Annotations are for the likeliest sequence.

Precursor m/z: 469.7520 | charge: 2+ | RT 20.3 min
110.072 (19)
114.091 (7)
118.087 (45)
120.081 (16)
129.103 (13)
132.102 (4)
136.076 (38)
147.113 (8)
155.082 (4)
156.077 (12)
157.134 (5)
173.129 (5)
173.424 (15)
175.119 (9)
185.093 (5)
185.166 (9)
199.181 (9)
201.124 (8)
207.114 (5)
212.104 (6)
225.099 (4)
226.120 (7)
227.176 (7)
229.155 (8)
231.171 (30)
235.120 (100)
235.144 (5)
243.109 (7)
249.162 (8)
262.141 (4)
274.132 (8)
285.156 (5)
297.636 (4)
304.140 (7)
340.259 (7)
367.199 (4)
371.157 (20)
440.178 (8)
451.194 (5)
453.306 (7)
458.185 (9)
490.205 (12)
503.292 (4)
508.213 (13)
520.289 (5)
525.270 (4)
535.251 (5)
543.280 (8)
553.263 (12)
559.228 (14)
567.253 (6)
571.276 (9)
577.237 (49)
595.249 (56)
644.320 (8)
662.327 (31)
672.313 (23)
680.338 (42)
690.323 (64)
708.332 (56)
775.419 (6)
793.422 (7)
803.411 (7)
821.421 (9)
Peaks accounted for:
118.087 y_1 +V
231.171 y_2 +L
235.120 b_2 +HP
508.213 b_5 +SAD
595.249 b_6 +S
708.332 b_7 +L
821.421 b_8 +L
304.140 b_3-H2O
490.205 b_5-H2O
577.237 b_6-H2O
690.323 b_7-H2O
803.411 b_8-H2O
567.253 a_6
680.338 a_7
793.422 a_8
173.129 int SL-CO
185.093 int PS
199.181 int LL-CO
201.124 int SL
227.176 int LL
371.157 int PSAD
571.276 int PSADSL
110.072 Imm-H
Top candidate: HPSADSLLV
Chance of being right: 0.99
Mods: none | Elemental formula: C41H67N11O14 | Calculated mass: 937.4869 Da | Intensity explained: 61% | Backbone bonds with an ion: 5 of 8 | Peptide ends: one end was not made by the enzyme

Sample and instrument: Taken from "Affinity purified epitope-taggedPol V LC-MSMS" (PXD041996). In terms of species, the sample is from Arabidopsis thaliana. Conditions of this sample: strain: T87 cell line; material: cultured cells; genotype: stably expressing 3xFLAG-10xHis-NRPE1 and GFP; extract: anti-FLAG affinity purified Pol V complex; medium: JPL3 medium. Protease for the digest: trypsin. Instrument and fragmentation method: Q Exactive, HCD.